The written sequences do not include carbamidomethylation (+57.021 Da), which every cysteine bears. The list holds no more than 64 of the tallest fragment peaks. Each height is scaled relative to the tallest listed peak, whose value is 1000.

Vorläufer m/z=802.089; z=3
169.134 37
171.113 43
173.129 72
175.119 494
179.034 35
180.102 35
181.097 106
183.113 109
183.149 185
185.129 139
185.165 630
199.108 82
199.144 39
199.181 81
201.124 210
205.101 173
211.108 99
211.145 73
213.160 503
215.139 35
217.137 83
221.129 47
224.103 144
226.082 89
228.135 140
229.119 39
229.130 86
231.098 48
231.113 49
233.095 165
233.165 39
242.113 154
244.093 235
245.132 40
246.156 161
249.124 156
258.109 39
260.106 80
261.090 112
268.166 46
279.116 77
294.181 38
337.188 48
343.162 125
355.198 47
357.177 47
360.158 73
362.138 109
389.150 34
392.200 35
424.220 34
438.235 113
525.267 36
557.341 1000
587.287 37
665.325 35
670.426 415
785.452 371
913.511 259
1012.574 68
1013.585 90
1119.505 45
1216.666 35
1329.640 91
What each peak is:
175.12	y1 +R
246.16	y2 +A
557.34	y5 +PTL
670.43	y6 +I
785.45	y7 +D
913.51	y8 +Q
1012.57	y9 +V
213.16	b2 +VL
229.13	y2-NH3
185.17	a2
171.11	int(PT-CO)
173.13	int(SI-CO)
181.10	int(PT-H2O)
183.11	int(SI-H2O)
183.15	int(IP-CO)
185.13	int(LA)
199.11	int(PT)
201.12	int(SI)
205.10	int(TM-CO)
211.11	int(EV-H2O)
211.15	int(IP)
215.14	int(IT)
221.13	int(FT-CO)
224.10	int(SPG-H2O)
228.14	int(VQ)
229.12	int(EV)
231.10	int(TE)
231.11	int(FT-H2O)
233.10	int(TM)
242.11	int(SPG)
244.09	int(QD)
249.12	int(FT)
261.09	int(ME)
343.16	int(VQD)
355.20	int(PGSI)
357.18	int(EVQ)
360.16	int(MEV)
362.14	int(TME)
587.29	int(PGSITM)
Ranked matches:
  VLFTESPGSITMEVQDIPTLAR: good, 90%
Modifications: none
Molecular formula: C106H174N26O35S
Theoretical neutral mass: 2403.2356 Da
Bond coverage: 8 of 21
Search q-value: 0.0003
Order taken from the database: V1-L2, F3-E13, P18-L20

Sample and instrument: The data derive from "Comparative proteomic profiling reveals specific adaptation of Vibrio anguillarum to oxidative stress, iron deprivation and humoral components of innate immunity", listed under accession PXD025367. This sample is of Vibrio anguillarum origin. Digestion enzyme: trypsin. Instrument: Q Exactive; fragmentation: HCD.